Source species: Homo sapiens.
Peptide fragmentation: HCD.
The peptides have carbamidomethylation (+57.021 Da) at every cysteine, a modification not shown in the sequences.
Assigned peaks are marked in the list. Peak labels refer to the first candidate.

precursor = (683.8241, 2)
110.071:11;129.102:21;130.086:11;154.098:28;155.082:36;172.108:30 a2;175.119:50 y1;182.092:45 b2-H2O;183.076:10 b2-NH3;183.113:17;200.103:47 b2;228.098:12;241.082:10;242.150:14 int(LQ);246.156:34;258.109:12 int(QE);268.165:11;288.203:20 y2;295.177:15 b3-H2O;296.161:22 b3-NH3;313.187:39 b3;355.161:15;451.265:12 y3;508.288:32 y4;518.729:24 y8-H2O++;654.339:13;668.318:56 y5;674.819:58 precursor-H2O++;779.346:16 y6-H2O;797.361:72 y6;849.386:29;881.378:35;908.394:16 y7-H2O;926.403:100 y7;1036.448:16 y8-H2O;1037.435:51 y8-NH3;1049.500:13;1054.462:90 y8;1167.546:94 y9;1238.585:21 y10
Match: QALQEECGYLR (confidence 0.99)
Calculated mass: 1365.6347 Da; Intensity explained: 77%; Backbone bonds with an ion: 10 of 10; Order not shown by the fragments: none